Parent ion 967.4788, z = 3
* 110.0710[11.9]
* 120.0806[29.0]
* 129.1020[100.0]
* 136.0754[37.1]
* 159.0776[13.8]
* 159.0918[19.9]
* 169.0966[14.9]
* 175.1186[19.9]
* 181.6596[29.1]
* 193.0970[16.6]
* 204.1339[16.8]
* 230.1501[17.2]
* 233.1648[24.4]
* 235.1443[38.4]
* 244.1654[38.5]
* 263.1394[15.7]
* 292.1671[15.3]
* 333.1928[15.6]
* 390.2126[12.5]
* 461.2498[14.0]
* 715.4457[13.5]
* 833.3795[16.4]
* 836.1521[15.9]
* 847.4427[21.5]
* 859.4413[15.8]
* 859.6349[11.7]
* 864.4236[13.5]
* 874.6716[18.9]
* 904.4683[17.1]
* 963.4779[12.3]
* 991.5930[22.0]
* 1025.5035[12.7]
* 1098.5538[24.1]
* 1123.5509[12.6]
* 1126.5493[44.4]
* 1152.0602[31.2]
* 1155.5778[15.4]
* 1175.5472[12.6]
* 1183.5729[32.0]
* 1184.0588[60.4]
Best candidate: YVLTGRYDSAPATDGSGTALGWTVAWK(cam) - speculative, 20%; else YVLTGRYD(cam)SAPATDGSGTALGWTVAWK - speculative, 10%
Precursor neutral mass: 2899.415 Da
Ions assigned under the best match:
- 136.08: immonium Y
- 159.09: immonium W
- 204.13: y1
- 235.14: a2
- 263.14: b2
- 390.21: y2
- 461.25: y3
- 847.44: y6
- 904.47: y7
- 1098.55: a10
- 1126.55: b10
- 1175.55: y22-NH3++
- 1184.06: y22++

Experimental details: This sample is of Mus musculus origin. Digestion protease: trypsin. Spectra were acquired by HCD fragmentation; the instrument was Orbitrap Eclipse.